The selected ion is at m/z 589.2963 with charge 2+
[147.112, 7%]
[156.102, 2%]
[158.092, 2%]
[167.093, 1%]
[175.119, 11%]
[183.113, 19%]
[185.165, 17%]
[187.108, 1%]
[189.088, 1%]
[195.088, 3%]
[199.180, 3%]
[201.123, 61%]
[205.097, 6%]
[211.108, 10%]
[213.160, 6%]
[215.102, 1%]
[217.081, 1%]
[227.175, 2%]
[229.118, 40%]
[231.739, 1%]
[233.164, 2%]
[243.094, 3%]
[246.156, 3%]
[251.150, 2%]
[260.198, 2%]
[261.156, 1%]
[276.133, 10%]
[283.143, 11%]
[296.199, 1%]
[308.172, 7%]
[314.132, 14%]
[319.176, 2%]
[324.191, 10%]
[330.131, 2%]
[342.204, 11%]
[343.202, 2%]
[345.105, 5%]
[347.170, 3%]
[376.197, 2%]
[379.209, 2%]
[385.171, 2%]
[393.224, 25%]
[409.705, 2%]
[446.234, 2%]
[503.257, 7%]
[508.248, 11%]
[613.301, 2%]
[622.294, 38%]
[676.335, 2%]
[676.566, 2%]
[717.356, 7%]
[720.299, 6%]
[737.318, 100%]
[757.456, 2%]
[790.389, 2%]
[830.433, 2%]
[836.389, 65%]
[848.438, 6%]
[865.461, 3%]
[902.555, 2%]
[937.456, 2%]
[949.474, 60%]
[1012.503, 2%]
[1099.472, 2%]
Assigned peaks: y1 +R 175.119, y2 +A 246.156, y3 +F 393.224, y4 +D 508.248, y5 +N 622.294, y6 +D 737.318, y7 +V 836.389, y8 +L 949.474, b2 +EV 229.118, b3 +L 342.204, y1-NH3 158.092, y3-NH3 376.197, y6-NH3 720.299, b2-H2O 211.108, b3-H2O 324.191, a2 201.123, internal VL-CO 185.165, internal VD-CO 187.108, internal VL 213.160, internal VD 215.102, internal DND 345.105
Candidate sequences:
  EVLVDNDFAR, 0.99
Calculated monoisotopic mass: 1176.5775 Da | Precursor error: +0.5 ppm | Explained intensity: 76% | Order taken from the database: E1-V2

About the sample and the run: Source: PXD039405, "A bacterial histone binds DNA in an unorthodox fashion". Sample conditions: organism: Bdellovibrio bacteriovorus; material: cells; extract: whole cell extract; method: Q Exactive, HCD, 120 min gradient. Digestion of the proteins employed trypsin. For these spectra the fragmentation method was HCD.